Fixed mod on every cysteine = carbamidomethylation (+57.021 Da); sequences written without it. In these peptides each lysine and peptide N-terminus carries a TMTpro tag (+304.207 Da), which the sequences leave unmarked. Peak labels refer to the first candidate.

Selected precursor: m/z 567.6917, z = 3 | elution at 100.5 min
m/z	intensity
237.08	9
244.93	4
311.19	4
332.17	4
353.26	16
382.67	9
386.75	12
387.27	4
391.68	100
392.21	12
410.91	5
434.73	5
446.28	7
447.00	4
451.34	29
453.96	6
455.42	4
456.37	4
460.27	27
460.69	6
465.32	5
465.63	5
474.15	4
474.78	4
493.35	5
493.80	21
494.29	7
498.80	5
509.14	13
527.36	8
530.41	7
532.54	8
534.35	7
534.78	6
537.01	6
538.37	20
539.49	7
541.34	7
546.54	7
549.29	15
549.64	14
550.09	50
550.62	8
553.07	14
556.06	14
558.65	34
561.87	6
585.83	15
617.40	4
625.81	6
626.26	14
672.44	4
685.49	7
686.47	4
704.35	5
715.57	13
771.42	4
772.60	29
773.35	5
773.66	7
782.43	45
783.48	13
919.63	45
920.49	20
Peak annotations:
391.68: y4++
919.63: b6+
782.43: y4+
451.34: y1+
772.60: b5+
460.27: b6++
493.80: y6++
538.37: y2+
920.49: b6+ isotope
626.26: b9++
783.48: y4+ isotope
509.14: b7++
715.57: b4+
386.75: b5++
685.49: y3+
539.49: y2+ isotope
465.32: y5++
686.47: y3+ isotope
Possible sequences:
1) LVVVGFPFSK	confident
Formula: C71[13C]14H135N13[15N]4O18
Calculated monoisotopic mass: 1700.0522 Da
Matched intensity: 52%
Cleavages seen: 6 of 9
Protein: Putative integral membrane protein (KY5_3827, A0A291QBL3)
Position in protein: 153-162
Species: Streptomyces formicae
Observed mass: 1700.053 Da

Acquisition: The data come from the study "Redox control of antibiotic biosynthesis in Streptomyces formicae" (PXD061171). Organism(s): Streptomyces formicae. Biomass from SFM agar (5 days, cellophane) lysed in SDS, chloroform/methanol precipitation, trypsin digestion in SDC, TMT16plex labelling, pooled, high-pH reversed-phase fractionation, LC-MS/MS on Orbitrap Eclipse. Recorded for this sample: material: whole-cell biomass; medium: SFM agar; time: 5 days growth. enzyme=trypsin. The measurements used Orbitrap Eclipse as the mass spectrometer and CID for fragmentation. Low-resolution MS/MS; allow 0.5 m/z on fragment masses.